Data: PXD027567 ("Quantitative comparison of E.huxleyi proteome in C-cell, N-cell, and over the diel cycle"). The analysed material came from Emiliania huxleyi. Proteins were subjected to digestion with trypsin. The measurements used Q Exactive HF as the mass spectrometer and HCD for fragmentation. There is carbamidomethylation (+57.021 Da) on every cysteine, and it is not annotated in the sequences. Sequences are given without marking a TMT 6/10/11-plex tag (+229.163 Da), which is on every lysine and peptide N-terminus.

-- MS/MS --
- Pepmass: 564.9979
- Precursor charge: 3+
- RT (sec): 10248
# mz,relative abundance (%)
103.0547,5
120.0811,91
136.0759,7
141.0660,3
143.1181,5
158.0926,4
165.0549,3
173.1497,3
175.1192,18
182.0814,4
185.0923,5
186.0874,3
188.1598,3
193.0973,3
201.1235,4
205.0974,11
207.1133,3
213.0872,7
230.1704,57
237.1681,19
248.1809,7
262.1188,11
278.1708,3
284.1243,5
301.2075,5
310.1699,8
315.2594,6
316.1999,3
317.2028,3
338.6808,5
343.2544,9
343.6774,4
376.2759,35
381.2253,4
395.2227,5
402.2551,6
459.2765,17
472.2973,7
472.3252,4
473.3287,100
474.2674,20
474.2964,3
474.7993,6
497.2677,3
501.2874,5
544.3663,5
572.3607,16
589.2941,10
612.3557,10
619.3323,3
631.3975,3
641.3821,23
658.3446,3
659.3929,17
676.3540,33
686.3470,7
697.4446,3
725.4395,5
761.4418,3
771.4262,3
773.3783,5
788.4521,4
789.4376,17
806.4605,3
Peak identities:
  376.28 y1+
  473.33 y2+
  237.17 y2++
  343.25 b1+
  472.30 b2+
  619.33 b3+
  676.35 b4+
  789.44 b5+
  612.36 b4-CH4SO+
  658.34 b4-H2O+
  725.44 b5-CH4SO+
  771.43 b5-H2O+
  315.26 a1+
  761.44 a5+
  186.09 internal GGA
  205.10 internal FG
  262.12 internal FGG
  120.08 imm(F)
  230.17 tag ion
Matches:
1) IEM[Oxidation]GLFGGAVPK (98%)
Chemical formula: C72[13C]8H131N15[15N]2O20S | Intensity explained: 59% | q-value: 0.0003 | Residues whose order the peaks leave open: F6-V10